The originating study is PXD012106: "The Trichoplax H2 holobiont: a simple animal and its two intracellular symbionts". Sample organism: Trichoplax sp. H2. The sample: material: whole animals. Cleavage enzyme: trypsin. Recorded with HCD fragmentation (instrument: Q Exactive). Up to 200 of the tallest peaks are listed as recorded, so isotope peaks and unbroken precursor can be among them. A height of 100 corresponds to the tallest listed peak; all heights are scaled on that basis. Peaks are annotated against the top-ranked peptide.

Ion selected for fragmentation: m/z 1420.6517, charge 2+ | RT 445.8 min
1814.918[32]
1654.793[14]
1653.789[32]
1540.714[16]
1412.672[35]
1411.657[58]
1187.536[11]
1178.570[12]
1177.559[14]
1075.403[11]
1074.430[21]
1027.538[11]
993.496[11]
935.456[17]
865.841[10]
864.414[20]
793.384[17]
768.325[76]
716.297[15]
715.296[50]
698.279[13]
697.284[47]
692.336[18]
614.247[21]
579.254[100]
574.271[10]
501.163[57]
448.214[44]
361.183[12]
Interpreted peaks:
* 361.183 = y3 +ADR
* 448.214 = y4 +S
* 579.254 = y5 +M
* 692.336 = y6 +I
* 793.384 = y7 +T
* 864.414 = y8 +A
* 935.456 = y9 +A
* 1177.559 = y11 +QN
* 1411.657 = y13 +SF
* 1540.714 = y14 +E
* 1653.789 = y15 +L
* 501.163 = b4
* 614.247 = b5 +L
* 715.296 = b6 +T
* 1074.430 = b9 +AQC[Carbamidomethyl]
* 697.284 = b6-18
* 768.325 = b7-18
* 716.297 = b6 M+1
* 1178.570 = y11 M+1
* 1412.672 = y13 M+1
* 1654.793 = y15 M+1
Proposed peptide: C[Pyro-carbamidomethyl]LEDLTAQC[Carbamidomethyl]ILESFQNAATIMSADR
ID confidence: 70%
Alternatives: n/a